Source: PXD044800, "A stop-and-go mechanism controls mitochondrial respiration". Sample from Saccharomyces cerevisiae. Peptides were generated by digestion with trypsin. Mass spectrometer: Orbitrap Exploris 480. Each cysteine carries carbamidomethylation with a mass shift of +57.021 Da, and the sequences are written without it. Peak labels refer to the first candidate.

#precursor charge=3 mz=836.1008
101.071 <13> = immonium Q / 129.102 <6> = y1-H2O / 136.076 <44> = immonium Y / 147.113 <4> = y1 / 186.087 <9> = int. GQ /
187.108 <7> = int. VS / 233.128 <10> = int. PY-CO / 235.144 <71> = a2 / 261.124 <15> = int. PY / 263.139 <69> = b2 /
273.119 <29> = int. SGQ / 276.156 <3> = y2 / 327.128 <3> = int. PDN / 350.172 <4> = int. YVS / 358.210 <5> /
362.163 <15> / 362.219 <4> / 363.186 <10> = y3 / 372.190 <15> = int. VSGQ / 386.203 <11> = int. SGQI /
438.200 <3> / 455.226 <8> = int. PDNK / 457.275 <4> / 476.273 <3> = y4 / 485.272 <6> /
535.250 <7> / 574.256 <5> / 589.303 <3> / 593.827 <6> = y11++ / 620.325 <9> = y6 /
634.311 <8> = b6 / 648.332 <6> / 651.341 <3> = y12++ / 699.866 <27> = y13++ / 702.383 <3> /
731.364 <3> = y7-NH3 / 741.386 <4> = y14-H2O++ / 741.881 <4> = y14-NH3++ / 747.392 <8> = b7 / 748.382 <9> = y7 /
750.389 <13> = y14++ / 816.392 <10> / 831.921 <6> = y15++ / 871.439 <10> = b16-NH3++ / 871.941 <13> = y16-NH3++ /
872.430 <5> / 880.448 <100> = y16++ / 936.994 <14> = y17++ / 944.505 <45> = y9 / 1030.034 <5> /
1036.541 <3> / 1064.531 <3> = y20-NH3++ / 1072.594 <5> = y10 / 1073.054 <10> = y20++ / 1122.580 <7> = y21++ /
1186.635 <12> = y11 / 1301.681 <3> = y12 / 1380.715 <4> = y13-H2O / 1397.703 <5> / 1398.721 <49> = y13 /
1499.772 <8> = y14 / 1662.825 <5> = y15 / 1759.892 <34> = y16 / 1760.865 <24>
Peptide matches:
* VYVSGQIPYTPDNKPVQGSISEK, very strong
Mods: none; Formula: C112H176N28O37; Monoisotopic mass: 2505.2751 Da; Mass error: +2.2 ppm; Cleavages seen: 17 of 22; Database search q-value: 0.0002; Protein: Protein MMF1, mitochondrial (MMF1, P40185); Protein's organism: Saccharomyces cerevisiae; Cleavage: one end was not made by the enzyme